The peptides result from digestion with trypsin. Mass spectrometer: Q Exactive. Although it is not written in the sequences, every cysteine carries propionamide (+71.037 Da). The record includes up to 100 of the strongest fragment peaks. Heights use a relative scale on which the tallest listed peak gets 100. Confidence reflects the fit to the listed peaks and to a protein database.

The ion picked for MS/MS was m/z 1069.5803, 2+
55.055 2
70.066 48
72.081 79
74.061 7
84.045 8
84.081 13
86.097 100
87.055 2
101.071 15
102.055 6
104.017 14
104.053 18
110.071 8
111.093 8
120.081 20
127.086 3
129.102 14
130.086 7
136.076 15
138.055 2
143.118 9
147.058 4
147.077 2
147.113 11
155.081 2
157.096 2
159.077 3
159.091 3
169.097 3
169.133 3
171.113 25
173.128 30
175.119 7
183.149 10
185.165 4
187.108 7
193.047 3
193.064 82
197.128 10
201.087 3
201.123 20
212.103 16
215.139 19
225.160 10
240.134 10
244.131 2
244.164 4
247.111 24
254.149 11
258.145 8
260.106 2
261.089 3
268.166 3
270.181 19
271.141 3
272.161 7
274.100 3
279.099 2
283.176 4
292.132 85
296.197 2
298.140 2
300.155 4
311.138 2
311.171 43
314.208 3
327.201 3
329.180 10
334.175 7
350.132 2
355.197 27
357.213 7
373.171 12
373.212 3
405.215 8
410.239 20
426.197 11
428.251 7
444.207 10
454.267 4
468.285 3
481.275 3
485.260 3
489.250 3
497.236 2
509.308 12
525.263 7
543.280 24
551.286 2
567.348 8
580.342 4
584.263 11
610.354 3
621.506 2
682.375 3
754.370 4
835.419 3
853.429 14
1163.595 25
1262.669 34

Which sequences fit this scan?
1. VAVSADPNVPNVVVTGLTLVC	secure

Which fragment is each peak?
m/z 193.06: y1
m/z 292.13: y2
m/z 405.22: y3
m/z 171.11: b2
m/z 270.18: b3
m/z 357.21: b4
m/z 428.25: b5
m/z 543.28: b6
m/z 754.37: b8
m/z 853.43: b9
m/z 1163.60: b12
m/z 1262.67: b13
m/z 410.24: b5-H2O
m/z 525.26: b6-H2O
m/z 835.42: b9-H2O
m/z 143.12: a2
m/z 159.08: int(SA)
m/z 169.10: int(VS-H2O)
m/z 169.13: int(VP-CO)
m/z 173.13: int(VT-CO)
m/z 187.11: int(VS)
m/z 197.13: int(VP)
m/z 201.12: int(VT)
m/z 212.10: int(PN)
m/z 215.14: int(LT)
m/z 240.13: int(AVS-H2O)
m/z 254.15: int(TGL-H2O)
m/z 258.15: int(AVS)
m/z 272.16: int(TGL)
m/z 296.20: int(TLV-H2O)
m/z 311.17: int(PNV)
m/z 314.21: int(TLV)
m/z 329.18: int(AVSA)
m/z 373.17: int(VSAD)
m/z 426.20: int(DPNV)
m/z 509.31: int(PNVVV)
m/z 610.35: int(PNVVVT)
m/z 70.07: imm P
m/z 72.08: imm V
m/z 74.06: imm T
m/z 86.10: imm L/I
m/z 87.06: imm N

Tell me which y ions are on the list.
y1, y2 and y3.

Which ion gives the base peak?
m/z 86.097: imm L/I, the immonium ion of leucine or isoleucine.

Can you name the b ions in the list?
b2, b3, b4, b5, b6, b8, b9, b12 and b13.

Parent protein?
Rho GDP-dissociation inhibitor 1 (ARHGDIA, P52565), residues 59 to 79.